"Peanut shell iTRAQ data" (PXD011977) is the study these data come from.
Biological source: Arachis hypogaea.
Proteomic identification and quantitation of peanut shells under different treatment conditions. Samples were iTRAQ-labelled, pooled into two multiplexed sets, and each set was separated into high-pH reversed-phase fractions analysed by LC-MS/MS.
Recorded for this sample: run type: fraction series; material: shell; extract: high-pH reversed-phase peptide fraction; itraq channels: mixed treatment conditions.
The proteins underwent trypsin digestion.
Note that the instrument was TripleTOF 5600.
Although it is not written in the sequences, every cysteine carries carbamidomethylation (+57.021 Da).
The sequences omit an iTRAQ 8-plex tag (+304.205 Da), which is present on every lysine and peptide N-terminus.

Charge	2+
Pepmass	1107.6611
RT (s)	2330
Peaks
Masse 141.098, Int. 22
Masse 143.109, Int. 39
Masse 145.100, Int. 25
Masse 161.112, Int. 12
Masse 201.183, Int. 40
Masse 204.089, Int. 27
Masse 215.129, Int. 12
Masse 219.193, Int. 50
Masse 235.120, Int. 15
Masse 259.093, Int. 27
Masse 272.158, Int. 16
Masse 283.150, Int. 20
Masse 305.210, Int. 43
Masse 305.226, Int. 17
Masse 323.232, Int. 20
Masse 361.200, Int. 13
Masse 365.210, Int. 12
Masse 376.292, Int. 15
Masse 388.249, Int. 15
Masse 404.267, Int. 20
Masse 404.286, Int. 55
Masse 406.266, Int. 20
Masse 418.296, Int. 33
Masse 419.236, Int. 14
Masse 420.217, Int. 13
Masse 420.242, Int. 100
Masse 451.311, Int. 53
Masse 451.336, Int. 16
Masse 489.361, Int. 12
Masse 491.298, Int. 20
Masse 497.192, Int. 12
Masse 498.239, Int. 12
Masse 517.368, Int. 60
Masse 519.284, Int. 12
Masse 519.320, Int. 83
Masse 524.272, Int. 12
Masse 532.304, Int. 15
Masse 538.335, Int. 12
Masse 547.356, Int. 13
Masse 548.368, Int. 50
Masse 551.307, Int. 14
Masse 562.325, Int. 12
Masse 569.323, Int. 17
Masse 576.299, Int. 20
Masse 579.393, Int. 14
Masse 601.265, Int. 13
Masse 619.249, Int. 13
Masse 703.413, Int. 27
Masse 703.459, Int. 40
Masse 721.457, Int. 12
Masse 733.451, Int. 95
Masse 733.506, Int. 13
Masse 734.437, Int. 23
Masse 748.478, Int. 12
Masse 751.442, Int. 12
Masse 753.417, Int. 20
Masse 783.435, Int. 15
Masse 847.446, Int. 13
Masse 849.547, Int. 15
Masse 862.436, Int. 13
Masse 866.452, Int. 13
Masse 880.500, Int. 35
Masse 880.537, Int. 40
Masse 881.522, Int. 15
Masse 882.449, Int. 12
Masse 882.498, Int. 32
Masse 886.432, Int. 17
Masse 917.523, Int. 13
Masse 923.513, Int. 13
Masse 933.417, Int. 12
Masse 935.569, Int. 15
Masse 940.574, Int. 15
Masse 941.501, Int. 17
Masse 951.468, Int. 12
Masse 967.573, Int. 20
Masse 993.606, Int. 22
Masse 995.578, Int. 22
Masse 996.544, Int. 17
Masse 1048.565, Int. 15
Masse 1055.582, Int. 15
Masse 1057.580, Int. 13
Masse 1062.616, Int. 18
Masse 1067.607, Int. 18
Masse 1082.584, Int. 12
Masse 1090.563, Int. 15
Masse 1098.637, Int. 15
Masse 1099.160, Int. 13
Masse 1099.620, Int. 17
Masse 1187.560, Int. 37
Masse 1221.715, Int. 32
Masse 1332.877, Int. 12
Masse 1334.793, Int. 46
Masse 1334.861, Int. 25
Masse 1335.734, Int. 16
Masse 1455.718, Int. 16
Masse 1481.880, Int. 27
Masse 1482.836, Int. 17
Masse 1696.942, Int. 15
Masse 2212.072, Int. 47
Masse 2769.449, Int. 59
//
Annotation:
* 305.210 = intact tag
* 420.242 = b_1
* 451.311 = y_1
* 703.413 = int. PHEILL
* 733.451 = y_4
* 753.417 = b_4
* 882.449 = b_5
* 882.498 = b_13²⁺
* 993.606 = y_6
* 1098.637 = precursor-H2O²⁺
* 1099.160 = precursor-NH3²⁺
* 1221.715 = b_8
* 1332.877 = y_9
* 1334.793 = b_9
* 1481.880 = b_10
Putative peptide: DVPHEILLIFPGQK (confidence 0.99)
Molecular formula: C90[13C]14H168N24[15N]2O26
Monoisotopic mass: 2213.3033 Da
Error: +1.9 ppm
From protein: Glucose-6-phosphate 1-dehydrogenase (Ahy_B02g057888, A0A445AD74)
Position in protein: 369-382
Species: Arachis hypogaea
Stretches of unproven order: V2-H4, P11-Q13